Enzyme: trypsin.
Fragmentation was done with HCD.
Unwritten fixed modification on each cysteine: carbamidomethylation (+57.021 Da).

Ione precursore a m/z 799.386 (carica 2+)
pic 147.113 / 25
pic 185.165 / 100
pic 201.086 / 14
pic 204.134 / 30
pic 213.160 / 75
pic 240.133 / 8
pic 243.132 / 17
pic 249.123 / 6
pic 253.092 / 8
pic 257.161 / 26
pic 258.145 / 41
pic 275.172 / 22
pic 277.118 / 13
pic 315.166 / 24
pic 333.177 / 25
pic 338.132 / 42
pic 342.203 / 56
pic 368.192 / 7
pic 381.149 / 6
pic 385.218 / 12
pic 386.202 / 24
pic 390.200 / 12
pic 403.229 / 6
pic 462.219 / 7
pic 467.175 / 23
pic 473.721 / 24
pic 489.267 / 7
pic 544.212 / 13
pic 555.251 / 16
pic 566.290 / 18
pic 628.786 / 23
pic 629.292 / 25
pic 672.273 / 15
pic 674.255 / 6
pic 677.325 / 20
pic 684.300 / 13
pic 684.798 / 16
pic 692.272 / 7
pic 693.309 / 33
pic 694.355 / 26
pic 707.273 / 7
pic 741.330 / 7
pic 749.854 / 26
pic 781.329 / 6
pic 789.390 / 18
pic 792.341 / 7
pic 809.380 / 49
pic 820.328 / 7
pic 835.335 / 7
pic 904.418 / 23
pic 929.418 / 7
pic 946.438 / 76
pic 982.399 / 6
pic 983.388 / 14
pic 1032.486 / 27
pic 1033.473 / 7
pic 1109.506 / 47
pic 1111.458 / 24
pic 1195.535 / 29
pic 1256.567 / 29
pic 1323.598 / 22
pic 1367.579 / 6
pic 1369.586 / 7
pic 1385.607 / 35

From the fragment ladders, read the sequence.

The precursor appears at m/z 799.386 with charge 2+; its neutral mass is 1596.757 Da.

With water plus a proton (19.018) as the starting point, the y ladder from the C-terminus reads:
y1 147.113: +128.095 = K
y2 275.172: +128.059 = Q
y3 403.229: +128.057 = Q
y4 566.290: +163.061 = Y
y5 694.355: +128.065 = Q
y6 809.380: +115.025 = D
y7 946.438: +137.058 = H
y8 1109.506: +163.068 = Y
y9 1256.567: +147.061 = F
y10 1385.607: +129.040 = E
Step from the final y ion to the whole peptide (MH+): 212.16 = a gap that may be L/I + V (this step gives no order)

b series (read from the N-terminus; start 1.007, a proton):
b2 213.160: +212.153 = a gap that may be L/I + V (this step gives no order)
b3 342.203: +129.043 = E
b4 489.267: +147.064 = F
b6 789.390: +300.123 = a gap that may be H + Y, or N + W (this step gives no order)
b7 904.418: +115.028 = D
b8 1032.486: +128.068 = Q
b9 1195.535: +163.049 = Y
b10 1323.598: +128.063 = Q
The whole peptide (MH+ - H2O) lies 256.16 above the last b ion, matching a gap that may be K + Q (this step gives no order)

That gives [gap 212.153]EFYHDQYQQK; these steps do not settle the rest.

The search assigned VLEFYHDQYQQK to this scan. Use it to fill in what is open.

- VL: calculated 212.152, observed 212.153
Total: 1596.757 Da calculated, 1596.757 Da from the precursor.

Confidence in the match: very high
Fragment ions:
147.113 → y1
185.165 → a2
213.160 → b2
243.132 → LE internal
249.123 → EF-CO internal
253.092 → HD internal
257.161 → y2-H2O
258.145 → y2-NH3
275.172 → y2
277.118 → EF internal
342.203 → b3
381.149 → HDQ internal
385.218 → y3-H2O
386.202 → y3-NH3
390.200 → LEF internal
403.229 → y3
473.721 → y7^2+
489.267 → b4
544.212 → YHDQ internal
555.251 → y8^2+
566.290 → y4
628.786 → y9^2+
629.292 → y9^2+ iso1
677.325 → y5-NH3
684.300 → y10-H2O^2+
684.798 → y10-NH3^2+
693.309 → y10^2+
694.355 → y5
741.330 → y11-NH3^2+
749.854 → y11^2+
789.390 → b6
792.341 → y6-NH3
809.380 → y6
904.418 → b7
929.418 → y7-NH3
946.438 → y7
1032.486 → b8
1109.506 → y8
1195.535 → b9
1256.567 → y9
1323.598 → b10
1367.579 → y10-H2O
1385.607 → y10